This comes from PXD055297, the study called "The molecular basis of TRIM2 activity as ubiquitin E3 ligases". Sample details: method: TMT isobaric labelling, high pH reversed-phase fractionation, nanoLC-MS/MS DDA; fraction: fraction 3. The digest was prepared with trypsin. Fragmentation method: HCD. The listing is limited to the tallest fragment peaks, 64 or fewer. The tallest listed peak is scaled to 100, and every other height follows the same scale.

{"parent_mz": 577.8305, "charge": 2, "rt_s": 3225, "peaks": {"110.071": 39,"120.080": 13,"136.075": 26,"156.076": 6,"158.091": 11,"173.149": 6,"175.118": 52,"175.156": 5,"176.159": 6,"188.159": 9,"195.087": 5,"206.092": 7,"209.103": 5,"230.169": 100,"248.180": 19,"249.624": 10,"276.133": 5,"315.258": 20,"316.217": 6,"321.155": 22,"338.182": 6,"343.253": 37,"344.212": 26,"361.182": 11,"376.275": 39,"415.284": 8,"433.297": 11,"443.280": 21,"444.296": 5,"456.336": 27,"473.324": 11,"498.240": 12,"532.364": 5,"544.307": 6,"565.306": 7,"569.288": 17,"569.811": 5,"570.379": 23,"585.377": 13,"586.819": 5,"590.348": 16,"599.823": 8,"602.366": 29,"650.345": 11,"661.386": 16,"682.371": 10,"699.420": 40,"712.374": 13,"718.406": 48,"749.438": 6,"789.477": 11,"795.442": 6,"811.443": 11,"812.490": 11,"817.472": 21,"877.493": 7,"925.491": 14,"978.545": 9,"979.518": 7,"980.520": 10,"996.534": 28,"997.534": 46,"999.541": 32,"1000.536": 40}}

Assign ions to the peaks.
175.118 is y1, 338.182 is y2, 565.306 is y5, 712.374 is y6, 811.443 is y7, 344.212 is b1, 443.280 is b2, 590.348 is b3, 661.386 is b4, 718.406 is b5, 817.472 is b6, 158.091 is y1-NH3, 321.155 is y2-NH3, 316.217 is a1, 415.284 is a2, 789.477 is a6, 276.133 is internal FAG, 120.080 is imm F, 136.075 is imm Y, 230.169 is cleaved tag

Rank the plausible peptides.
[TMT6plex]-NVFAGVYR, probability 0.99
Probably co-isolated: [TMT6plex]-TITGFQTHTTPVLLAHGER, charge 4, m/z 577.82; its peaks: 361.182 is y3, 498.240 is y4, 602.366 is b4, 749.438 is b5, 795.442 is y7, 877.493 is b6, 978.545 is b7